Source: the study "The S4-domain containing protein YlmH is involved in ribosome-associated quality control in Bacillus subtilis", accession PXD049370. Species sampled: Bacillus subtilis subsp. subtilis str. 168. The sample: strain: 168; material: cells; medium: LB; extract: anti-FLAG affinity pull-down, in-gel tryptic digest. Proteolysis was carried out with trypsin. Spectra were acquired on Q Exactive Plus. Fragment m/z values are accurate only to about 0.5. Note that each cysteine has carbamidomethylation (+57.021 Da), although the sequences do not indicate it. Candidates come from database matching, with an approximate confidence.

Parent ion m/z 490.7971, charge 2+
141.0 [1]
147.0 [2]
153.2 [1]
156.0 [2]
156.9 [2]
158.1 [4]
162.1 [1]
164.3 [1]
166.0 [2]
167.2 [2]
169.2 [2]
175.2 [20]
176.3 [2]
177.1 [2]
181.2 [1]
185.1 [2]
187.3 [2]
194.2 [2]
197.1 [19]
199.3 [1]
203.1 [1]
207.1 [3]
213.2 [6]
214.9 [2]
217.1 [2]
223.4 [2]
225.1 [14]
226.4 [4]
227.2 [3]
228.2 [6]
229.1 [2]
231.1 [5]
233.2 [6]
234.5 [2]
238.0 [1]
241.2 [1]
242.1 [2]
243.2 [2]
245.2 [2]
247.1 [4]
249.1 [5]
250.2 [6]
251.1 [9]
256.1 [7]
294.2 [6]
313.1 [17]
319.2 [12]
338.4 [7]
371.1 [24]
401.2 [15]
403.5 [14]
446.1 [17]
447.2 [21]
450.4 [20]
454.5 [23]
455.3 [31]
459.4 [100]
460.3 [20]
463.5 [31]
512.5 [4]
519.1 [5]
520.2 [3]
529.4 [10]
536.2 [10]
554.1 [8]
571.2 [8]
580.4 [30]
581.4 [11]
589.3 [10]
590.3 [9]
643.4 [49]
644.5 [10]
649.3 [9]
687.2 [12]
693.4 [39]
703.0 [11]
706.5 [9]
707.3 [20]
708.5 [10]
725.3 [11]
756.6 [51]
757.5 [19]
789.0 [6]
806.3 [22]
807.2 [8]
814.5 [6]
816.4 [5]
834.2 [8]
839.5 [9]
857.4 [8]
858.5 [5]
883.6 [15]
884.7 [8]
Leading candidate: [Delta:H(2)C(2)]-PTINQLIR
Probability: 0.90
PTMs: an acetaldehyde adduct on the N-terminus
Calculated monoisotopic mass: 979.5815 Da
Matched intensity: 33%
Protein's organism: Bacillus subtilis
Marked peaks:
175.2  y1
401.2  y3
529.4  y4
643.4  y5
756.6  y6
857.4  y7
225.1  b2
338.4  b3
580.4  b5
693.4  b6
158.1  y1-NH3
839.5  y7-H2O
207.1  b2-H2O
197.1  a2
581.4  b5 isotope
644.5  y5 isotope
757.5  y6 isotope
858.5  y7 isotope